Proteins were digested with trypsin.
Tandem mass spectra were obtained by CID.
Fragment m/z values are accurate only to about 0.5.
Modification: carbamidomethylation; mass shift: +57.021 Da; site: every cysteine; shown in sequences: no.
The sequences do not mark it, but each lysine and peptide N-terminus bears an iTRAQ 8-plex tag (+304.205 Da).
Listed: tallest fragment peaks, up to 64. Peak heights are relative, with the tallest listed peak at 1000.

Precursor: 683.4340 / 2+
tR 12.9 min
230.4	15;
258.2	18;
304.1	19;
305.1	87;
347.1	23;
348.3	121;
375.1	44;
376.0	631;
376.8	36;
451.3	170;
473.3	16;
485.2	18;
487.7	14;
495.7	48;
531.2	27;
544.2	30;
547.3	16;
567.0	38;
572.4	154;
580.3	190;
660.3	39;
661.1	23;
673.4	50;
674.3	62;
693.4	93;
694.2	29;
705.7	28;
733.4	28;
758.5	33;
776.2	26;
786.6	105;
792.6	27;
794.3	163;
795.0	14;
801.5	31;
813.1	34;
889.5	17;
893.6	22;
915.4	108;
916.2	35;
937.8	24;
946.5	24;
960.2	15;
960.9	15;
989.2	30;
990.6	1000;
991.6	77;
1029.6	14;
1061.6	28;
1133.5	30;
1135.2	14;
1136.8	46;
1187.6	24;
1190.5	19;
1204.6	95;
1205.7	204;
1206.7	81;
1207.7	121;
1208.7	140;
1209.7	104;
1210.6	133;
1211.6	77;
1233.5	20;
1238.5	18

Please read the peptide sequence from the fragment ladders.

Neutral precursor mass: 1364.853 Da, from m/z 683.4340 at charge 2+.

Beginning at water plus a proton (19.018), read the y ions from the C-terminus:
y1 451.3: +432.3 = K(+304.21)
y2 580.3: +129.0 = E
y3 693.4: +113.1 = L/I
y4 794.3: +100.9 = T
y5 893.6: +99.3 = V
y6 990.6: +97.0 = P
Delta mass, final y ion to intact peptide (MH+): 375.3 = A with the terminal +304.21

b ions read from the N-terminal end; the starting point is a proton (1.007):
b1 376.0: +375.0 = A with the terminal +304.21
b3 572.4: +196.4 = a mass that would fit P + V
b4 673.4: +101.0 = T
b5 786.6: +113.2 = L/I
b6 915.4: +128.8 = E
From the final b ion to the whole peptide (MH+ minus water): 432.5 = K(+304.21)

Peptide matched to the spectrum: APVTIEK, computed mass 1364.849 Da. The steps do not tell L from I, so the letters chosen there are not shown by the ladders.

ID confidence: very high, 99%
Labelled peaks:
348.3: a1
376.0: b1
451.3: y1
495.7: y6 2+
572.4: b3
580.3: y2
673.4: b4
674.3: prec-H2O 2+
693.4: y3
694.2: y3 iso1
758.5: a5
786.6: b5
794.3: y4
893.6: y5
915.4: b6
916.2: b6 iso1
990.6: y6
991.6: y6 iso1